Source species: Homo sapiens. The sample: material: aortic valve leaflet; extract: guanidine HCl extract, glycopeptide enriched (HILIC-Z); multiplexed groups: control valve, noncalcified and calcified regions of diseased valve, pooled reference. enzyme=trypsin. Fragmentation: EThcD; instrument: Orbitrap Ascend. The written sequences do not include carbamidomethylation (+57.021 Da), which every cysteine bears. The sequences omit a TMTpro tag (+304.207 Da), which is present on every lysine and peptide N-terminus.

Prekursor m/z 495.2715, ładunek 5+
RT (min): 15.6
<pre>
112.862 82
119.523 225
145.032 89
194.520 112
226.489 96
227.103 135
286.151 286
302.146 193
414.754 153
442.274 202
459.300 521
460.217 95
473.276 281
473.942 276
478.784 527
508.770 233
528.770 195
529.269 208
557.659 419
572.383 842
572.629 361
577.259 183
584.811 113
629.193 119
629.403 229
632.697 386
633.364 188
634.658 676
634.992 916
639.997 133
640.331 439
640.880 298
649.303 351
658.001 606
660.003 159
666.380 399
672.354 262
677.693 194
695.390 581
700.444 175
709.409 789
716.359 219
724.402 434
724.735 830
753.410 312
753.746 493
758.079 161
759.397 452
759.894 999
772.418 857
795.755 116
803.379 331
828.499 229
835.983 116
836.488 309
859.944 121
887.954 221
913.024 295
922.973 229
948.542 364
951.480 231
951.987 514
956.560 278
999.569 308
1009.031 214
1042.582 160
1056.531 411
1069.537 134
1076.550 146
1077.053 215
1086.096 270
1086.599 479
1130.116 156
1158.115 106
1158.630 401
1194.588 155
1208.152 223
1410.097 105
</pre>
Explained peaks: 639.997: y19^3, 677.693: y20^3 +L, 649.303: z7, 803.379: z9 +GP, 1056.531: z11 +RP, 528.770: z11^2, 759.397: z15^2, 922.973: z18^2 +AQQ, 951.480: z19^2 +G, 634.658: z19^3, 672.354: z20^3 +L, 442.274: b1 +H, 459.300: c1 +H, 572.383: c2 +L, 629.403: c3 +G, 700.444: c4 +A, 828.499: c5 +Q, 414.754: c5^2, 956.560: c6 +Q, 478.784: c6^2, 640.880: c9^2 +RPA, 709.409: c10^2 +H, 473.276: c10^3, 835.983: c12^2 +RP, 557.659: c12^3, 913.024: c14^2 +GP, 948.542: c15^2 +A, 632.697: c15^3, 666.380: c16^3 +T, 1042.582: c17^2 +S, 695.390: c17^3, 1086.096: c18^2 +S, 724.402: c18^3, 753.410: c19^3 +S, 1158.115: c20^2 +G, 772.418: c20^3, 302.146: y3-NH3, 577.259: y6-NH3, 529.269: z11^2+i, 634.992: z19^3+i, 724.735: c18^3+i, 753.746: c19^3+i, 951.987: z19^2+i, 1086.599: c18^2+i
Best hit: HLGAQQRPAHRPGPATSSSGR (prob. 0.99)
Modifications: only the fixed ones; Calculated monoisotopic mass: 2471.3179 Da; Precursor mass error: +1.3 ppm; Explained intensity: 68%; Cleavages seen: 16 of 20; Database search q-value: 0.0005; Protein match: Vinexin (SORBS3, O60504); Location: 176-196